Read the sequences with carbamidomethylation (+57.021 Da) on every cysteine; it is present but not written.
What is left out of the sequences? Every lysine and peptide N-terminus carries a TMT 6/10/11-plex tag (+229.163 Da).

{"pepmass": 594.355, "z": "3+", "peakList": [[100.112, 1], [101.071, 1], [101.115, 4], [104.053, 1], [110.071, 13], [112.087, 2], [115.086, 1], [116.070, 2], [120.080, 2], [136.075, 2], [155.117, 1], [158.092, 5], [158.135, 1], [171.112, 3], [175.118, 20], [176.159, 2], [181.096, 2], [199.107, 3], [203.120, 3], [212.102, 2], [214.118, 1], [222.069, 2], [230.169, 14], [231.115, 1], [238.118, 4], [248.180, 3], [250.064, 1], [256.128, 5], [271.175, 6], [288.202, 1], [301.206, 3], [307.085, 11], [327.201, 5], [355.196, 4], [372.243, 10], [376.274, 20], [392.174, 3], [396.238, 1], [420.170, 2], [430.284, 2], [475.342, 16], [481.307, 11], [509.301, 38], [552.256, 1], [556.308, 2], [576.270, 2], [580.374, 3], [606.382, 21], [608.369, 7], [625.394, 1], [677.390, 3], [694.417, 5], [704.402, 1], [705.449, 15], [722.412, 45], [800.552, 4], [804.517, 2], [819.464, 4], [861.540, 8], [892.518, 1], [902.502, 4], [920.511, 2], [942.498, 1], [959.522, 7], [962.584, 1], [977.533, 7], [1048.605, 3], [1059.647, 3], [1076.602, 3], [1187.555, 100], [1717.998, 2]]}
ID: AAHVNPTGVVMVK
Posterior probability: 99%
Formula: C74[13C]8H139N19[15N]2O20S
Calculated mass: 1780.0435 Da
Share of listed intensity explained: 60%
Bonds covered: 12 of 12
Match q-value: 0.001
Species: Nematostella vectensis
Measured neutral mass: 1780.043 Da
Peptide ends: one end was not made by the enzyme
Order not fixed by the main ion series: none
Peak labels:
722.412	b5
509.301	b3
606.382	y3
376.274	y1
475.342	y2
705.449	y4
230.169	tag ion
110.071	imm H
481.307	a3
372.243	b2
861.540	y6
959.522	b8-H2O
977.533	b8
608.369	b4
256.128	int(PTG)
694.417	a5
902.502	b7-H2O
238.118	int(PTG-H2O)
819.464	b6
355.196	int(PTGV)
171.112	int(PT-CO)
1059.647	y8
199.107	int(PT)
580.374	a4
1076.602	b9
301.206	b1
1048.605	a9
203.120	int(VM-CO)
804.517	y5
212.102	int(NP)
181.096	int(PT-H2O)
920.511	b7
962.584	y7
214.118	int(VN)
231.115	int(VM)
104.053	imm M
704.402	b5-H2O
892.518	a7

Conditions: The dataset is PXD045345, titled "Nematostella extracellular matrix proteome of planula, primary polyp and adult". Biological source: Nematostella vectensis. Sample details: material: decellularized mesoglea (extracellular matrix). Protein cleavage by trypsin. Mass spectrometer used: Q Exactive.